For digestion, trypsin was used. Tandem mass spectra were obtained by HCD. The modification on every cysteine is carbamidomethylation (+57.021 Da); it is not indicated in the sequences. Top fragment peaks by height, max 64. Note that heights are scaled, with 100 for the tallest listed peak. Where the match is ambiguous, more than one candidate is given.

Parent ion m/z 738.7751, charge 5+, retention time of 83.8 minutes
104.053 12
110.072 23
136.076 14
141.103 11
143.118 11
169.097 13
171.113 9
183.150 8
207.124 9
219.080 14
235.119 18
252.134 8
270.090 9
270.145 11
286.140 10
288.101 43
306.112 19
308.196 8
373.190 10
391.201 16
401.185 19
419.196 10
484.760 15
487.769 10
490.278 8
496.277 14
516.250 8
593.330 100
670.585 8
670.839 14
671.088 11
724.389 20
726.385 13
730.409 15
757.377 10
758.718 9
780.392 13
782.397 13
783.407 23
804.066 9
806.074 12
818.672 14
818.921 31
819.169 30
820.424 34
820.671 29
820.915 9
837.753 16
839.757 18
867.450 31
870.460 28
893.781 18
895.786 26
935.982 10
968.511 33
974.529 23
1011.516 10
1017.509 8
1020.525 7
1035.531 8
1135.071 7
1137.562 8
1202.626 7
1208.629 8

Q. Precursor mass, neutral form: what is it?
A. 3688.839 Da, where the mass equals 5 times (m/z − 1.00728).

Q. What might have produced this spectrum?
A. MSSLPPLGLDPATAAAYYHPSYLAPHPFPHPAFR
Confidence in the match: secure

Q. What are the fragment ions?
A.
ion	m/z
y4+	490.278
y6+	724.389
y8+	968.511
y8++	484.760
y10+	1202.626
y14++	818.921
y15++	867.450
y16++	935.982
y17++	1017.509
y20+++	780.392
y21+++	804.066
y22+++	837.753
y24+++	893.781
b2+	219.080
b3+	306.112
b4+	419.196
b5+	516.250
b7+	726.385
b8+	783.407
b10+	1011.516
b3-H2O+	288.101
b4-H2O+	401.185
a4+	391.201
PA-CO internal	141.103
LG-CO internal	143.118
PA internal	169.097
LG internal	171.113
HP-CO internal	207.124
HP internal	235.119
PAT-H2O internal	252.134
PAT internal	270.145
GLD internal	286.140
LPP internal	308.196
PLGLD internal	496.277
PPLGLD internal	593.330
imm M	104.053
imm H	110.072
imm Y	136.076

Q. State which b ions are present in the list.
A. b2, b3, b4, b5, b7, b8 and b10.

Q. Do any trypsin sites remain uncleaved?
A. No missed cleavages.